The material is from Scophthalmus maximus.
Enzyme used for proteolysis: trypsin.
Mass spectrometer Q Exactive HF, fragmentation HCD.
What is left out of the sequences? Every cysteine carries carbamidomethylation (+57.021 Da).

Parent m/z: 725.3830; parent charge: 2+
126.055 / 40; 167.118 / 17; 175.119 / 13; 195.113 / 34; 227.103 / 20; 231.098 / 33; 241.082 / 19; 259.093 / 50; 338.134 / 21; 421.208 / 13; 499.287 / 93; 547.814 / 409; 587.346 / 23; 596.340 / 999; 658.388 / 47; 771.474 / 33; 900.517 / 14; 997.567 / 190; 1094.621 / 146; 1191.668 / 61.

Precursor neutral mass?
1448.751 Da, found by subtracting 1.00728 from the m/z and multiplying the difference by 2.

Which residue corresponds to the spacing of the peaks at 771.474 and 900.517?
The distance between the peaks is 129.043, which fits the residue mass of glutamate (E), 129.043.

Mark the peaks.
175.119 y(1) +R | 587.346 y(5) | 658.388 y(6) +A | 771.474 y(7) +I | 900.517 y(8) +E | 997.567 y(9) +P | 499.287 y(9)^2 | 1094.621 y(10) +P | 547.814 y(10)^2 | 1191.668 y(11) +P | 596.340 y(11)^2 | 259.093 b(2) +EE | 241.082 b(2)-18 | 338.134 b(3)-18 | 231.098 a(2) | 167.118 internal PP-28 | 195.113 internal PP | 227.103 internal EP | 421.208 internal EPPP

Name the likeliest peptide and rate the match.
1. EEPPPEIAAEVLR | 99%